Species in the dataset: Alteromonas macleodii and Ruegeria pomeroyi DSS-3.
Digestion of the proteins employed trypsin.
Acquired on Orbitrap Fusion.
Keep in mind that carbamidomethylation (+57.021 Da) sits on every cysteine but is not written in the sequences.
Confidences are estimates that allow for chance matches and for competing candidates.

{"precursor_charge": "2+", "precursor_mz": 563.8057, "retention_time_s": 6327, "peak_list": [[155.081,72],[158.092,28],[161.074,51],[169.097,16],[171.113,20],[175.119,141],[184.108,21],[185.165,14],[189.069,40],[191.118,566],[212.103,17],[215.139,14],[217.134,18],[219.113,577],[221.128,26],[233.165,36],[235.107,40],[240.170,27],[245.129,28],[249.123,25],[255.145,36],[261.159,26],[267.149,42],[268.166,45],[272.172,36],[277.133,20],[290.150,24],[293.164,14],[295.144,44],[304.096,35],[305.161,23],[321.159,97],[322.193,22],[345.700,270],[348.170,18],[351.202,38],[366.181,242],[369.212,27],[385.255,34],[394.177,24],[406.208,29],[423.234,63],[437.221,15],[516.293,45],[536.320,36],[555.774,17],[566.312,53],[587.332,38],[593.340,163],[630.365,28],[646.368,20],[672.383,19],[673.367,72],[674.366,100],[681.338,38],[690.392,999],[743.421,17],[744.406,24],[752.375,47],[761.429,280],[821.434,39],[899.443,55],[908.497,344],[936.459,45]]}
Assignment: AFFAPGITFR
Confidence: weak, 50%
Lower-ranked matches: AFFAPGLTFR, weak, 50%
Neutral mass: 1125.597 Da
Peak labels for the leading candidate: internal PG (155.08); y1-NH3 (158.09); internal AP (169.10); internal GI (171.11); y1 (175.12); a2 (191.12); internal IT (215.14); b2 (219.11); internal TF-CO (221.13); internal TF (249.12); internal FF-CO (267.15); internal PGI (268.17); internal FF (295.14); y2-NH3 (305.16); y6++ (345.70); b3-H2O (348.17); b3 (366.18); internal PGIT (369.21); y3-NH3 (406.21); y3 (423.23); b4 (437.22); y4 (536.32); y5 (593.34); y6-H2O (672.38); y6-NH3 (673.37); y6 (690.39); y7-H2O (743.42); y7-NH3 (744.41); y7 (761.43); y8 (908.50)
Likely co-fragmented peptide: GMDFSAMLPR (2+, m/z 562.77): b2 (189.07); y2 (272.17); b3 (304.10); y3 (385.26); y4 (516.29); y5 (587.33); y6 (674.37); y7 (821.43); y8 (936.46)